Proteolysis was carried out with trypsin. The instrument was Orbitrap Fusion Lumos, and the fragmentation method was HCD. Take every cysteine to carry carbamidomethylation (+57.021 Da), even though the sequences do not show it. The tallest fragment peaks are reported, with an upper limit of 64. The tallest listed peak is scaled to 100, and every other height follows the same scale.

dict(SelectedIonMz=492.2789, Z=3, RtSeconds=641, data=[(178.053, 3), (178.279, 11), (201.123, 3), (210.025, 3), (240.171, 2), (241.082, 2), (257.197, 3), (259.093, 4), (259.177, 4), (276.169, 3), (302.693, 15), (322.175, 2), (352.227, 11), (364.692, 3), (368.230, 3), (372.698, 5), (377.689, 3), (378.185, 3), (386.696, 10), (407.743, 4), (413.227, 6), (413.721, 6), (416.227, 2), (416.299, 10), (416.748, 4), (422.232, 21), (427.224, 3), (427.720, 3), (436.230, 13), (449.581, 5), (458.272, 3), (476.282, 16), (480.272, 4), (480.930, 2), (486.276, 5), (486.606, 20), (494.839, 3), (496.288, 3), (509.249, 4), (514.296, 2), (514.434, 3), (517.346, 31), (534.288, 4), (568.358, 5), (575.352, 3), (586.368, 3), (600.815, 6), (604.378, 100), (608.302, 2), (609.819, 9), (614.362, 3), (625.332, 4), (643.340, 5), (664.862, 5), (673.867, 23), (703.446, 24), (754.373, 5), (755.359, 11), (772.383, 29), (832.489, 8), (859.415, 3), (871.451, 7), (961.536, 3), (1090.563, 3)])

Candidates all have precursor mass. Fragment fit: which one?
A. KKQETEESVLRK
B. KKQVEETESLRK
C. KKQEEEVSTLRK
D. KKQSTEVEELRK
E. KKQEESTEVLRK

C. Matched ions (b and y): 9 for A, 7 for B, 21 for C, 6 for D and 12 for E.

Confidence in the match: very high
Peak assignments:
  240.171 b2-NH3
  241.082 int. EE-H2O
  257.197 b2
  259.093 int. EE
  259.177 y4++
  302.693 y5++
  322.175 b5++
  352.227 y6++
  368.230 b3-NH3
  377.689 b6-H2O++
  378.185 b6-NH3++
  386.696 b6++
  407.743 y7-H2O++
  416.299 y3
  416.748 y7++
  427.224 b7-H2O++
  427.720 b7-NH3++
  436.230 b7++
  449.581 y11+++
  458.272 int. STLR
  486.276 precursor-H2O+++
  486.606 precursor-NH3+++
  496.288 b4-H2O
  514.296 b4
  517.346 y4
  586.368 y5-H2O
  600.815 y10-H2O++
  604.378 y5
  609.819 y10++
  625.332 b5-H2O
  643.340 b5
  664.862 b11++
  673.867 y11++
  703.446 y6
  754.373 b6-H2O
  755.359 b6-NH3
  772.383 b6
  832.489 y7
  871.451 b7
  961.536 y8